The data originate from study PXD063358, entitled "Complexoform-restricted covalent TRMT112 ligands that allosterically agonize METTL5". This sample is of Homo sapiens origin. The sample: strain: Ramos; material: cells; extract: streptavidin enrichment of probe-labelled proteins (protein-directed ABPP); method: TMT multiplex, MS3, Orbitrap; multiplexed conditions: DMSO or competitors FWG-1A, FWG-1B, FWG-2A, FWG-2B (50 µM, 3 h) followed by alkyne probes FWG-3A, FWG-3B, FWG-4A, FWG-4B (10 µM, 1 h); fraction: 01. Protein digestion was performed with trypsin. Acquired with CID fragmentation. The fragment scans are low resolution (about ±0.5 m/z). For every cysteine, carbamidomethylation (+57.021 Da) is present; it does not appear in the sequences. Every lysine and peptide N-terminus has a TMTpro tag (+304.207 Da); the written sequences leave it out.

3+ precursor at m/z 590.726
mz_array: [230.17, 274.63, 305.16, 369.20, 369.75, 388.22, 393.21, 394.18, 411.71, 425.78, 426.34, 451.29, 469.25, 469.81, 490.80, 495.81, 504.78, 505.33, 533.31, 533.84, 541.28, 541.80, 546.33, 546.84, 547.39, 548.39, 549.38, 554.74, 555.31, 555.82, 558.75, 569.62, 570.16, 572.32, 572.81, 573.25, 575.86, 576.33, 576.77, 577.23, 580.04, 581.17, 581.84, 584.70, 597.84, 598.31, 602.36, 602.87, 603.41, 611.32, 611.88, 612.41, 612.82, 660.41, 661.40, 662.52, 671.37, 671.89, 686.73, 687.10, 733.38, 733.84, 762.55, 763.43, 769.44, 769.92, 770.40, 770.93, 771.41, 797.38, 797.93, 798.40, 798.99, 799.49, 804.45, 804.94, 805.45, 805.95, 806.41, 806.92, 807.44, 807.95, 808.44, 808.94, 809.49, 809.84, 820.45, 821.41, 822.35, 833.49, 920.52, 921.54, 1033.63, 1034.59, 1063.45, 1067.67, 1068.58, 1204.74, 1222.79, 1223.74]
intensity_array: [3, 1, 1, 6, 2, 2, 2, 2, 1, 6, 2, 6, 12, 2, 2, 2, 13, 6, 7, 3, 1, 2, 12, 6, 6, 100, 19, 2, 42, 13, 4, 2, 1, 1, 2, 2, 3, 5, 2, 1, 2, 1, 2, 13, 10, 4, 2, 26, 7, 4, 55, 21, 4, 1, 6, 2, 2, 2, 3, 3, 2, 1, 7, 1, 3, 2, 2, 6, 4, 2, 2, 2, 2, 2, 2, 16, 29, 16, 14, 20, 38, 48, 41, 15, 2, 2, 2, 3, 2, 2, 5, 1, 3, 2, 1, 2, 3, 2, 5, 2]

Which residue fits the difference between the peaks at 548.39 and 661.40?
The gap amounts to 113.01; the matching residue is leucine or isoleucine (L/I) at residue mass 113.08.

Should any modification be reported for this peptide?
No reportable modification.

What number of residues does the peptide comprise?
Length: 8 residues.

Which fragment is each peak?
{"451.29": "y1", "469.25": "b3^2", "504.78": "b4^2", "546.33": "b5-H2O^2", "548.39": "y2", "549.38": "y2 isotope", "555.31": "b5^2", "584.70": "p-H2O^3", "602.87": "b6-H2O^2", "611.88": "b6^2", "661.40": "y3", "662.52": "y3 isotope", "762.55": "y4", "763.43": "y4 isotope", "1033.63": "y7", "1034.59": "y7 isotope", "1222.79": "b6", "1223.74": "b6 isotope"}

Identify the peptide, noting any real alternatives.
KLSATIPK (prob. 0.99)

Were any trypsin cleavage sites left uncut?
Missed after K1; count 1.

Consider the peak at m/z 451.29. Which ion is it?
Identity of m/z 451.29: y1 - the last residue (K), charge 1+.